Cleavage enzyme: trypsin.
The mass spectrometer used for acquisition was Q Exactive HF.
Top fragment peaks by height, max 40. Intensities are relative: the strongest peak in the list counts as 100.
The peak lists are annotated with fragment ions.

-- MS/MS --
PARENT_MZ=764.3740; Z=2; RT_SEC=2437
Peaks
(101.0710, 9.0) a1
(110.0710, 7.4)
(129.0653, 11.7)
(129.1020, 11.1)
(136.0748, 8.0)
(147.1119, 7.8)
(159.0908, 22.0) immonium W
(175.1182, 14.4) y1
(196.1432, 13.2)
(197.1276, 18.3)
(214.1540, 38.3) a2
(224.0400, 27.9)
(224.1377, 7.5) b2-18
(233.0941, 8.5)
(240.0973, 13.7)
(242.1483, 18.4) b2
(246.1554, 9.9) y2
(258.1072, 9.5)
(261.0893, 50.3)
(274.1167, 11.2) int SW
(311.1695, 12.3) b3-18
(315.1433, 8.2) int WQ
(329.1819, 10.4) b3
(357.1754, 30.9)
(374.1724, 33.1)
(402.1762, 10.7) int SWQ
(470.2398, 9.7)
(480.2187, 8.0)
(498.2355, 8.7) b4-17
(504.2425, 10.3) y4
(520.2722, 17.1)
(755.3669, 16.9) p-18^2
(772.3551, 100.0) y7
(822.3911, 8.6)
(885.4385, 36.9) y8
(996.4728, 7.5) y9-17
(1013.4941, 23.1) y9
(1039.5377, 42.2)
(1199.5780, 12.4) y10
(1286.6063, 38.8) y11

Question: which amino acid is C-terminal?
The residue is arginine (R).

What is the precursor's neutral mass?
1526.733 Da = 2 × (m/z − 1.00728).

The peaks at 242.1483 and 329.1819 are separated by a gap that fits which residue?
Peak-to-peak difference 87.0336; matches serine (S), residue mass 87.0320.

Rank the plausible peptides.
QISWQLPNGEEAR
Confidence: good, 90%

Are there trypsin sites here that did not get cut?
Zero missed sites.

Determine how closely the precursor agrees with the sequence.
Calc. m/z 764.3812, error -9.4 ppm.

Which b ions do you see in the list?
b2 and b3.